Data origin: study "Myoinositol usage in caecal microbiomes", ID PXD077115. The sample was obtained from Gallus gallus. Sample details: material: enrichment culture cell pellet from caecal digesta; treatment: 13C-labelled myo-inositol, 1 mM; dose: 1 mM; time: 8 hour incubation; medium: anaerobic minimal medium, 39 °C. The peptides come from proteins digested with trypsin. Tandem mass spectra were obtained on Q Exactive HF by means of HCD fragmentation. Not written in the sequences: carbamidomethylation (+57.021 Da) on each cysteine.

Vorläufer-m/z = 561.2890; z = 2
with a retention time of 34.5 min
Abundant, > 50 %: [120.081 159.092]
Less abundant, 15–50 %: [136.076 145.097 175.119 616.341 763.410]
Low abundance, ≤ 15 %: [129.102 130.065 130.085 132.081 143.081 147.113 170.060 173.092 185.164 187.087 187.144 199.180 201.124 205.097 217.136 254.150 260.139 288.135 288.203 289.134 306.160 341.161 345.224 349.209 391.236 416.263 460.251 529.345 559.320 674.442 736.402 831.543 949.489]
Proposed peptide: ATWFGVDVAR
Assignment confidence: secure
Modifications: none; Elemental formula: C52H76N14O14; Monoisotopic mass: 1120.5665 Da; Mass error: -2.8 ppm; Bond coverage: 7 of 9; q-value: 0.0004; Taxon: Gallus gallus; Neutral mass: 1120.563 Da; Residues whose order the peaks leave open: A1-T2, V8-A9
Fragment ions:
- imm(F), 120.081
- a2, 145.097
- imm(W), 159.092
- b2, 173.092
- y1, 175.119
- internal FG, 205.097
- internal TW-CO, 260.139
- internal TW, 288.135
- b3-H2O, 341.161
- y3, 345.224
- y4, 460.251
- y5, 559.320
- y6, 616.341
- y7, 763.410
- y8, 949.489